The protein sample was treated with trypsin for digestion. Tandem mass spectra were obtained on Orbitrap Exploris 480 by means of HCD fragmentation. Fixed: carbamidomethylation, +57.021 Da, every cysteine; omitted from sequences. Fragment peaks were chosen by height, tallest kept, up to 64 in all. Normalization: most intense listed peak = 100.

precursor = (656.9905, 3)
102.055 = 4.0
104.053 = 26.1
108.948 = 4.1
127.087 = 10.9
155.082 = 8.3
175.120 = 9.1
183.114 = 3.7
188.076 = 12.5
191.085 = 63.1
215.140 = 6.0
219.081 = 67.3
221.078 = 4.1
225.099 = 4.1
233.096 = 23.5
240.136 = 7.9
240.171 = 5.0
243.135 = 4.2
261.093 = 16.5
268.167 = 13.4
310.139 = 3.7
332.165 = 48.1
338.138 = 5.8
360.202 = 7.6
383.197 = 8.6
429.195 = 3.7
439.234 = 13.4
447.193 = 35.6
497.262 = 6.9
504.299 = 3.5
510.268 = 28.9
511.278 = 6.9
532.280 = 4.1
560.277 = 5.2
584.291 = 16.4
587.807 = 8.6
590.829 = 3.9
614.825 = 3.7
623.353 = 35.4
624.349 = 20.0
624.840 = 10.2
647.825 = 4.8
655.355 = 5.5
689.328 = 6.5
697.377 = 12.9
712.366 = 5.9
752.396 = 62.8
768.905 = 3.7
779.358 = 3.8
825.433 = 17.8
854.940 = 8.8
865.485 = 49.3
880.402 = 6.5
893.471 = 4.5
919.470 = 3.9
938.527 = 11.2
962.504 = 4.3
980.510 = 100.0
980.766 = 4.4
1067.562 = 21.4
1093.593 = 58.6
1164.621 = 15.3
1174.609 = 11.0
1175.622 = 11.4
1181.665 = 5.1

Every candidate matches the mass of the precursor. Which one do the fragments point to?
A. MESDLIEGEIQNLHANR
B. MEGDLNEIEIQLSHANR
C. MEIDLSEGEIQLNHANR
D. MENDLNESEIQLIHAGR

B

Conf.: 0.99
Peak assignments: y1 (175.120); y3 (360.202); y4 (497.262); y5 (584.291); y6 (697.377); y7 (825.433); y8 (938.527); y9 (1067.562); y10^2 (590.829); y11^2 (655.355); y12^2 (712.366); y13^2 (768.905); y15^2 (854.940); y16^2 (919.470); b2 (261.093); a2 (233.096); Imm-E (102.055); Imm-M (104.053)
Further peaks fit a co-eluting peptide: M(ox)ALDIEIATYR, 2+, precursor 656.34. Ions: b2 (219.081); b3 (332.165); y3 (439.234); b4 (447.193); y4 (510.268); b5 (560.277); y5 (623.353); y6 (752.396); y7 (865.485); y8 (980.510); y9 (1093.593)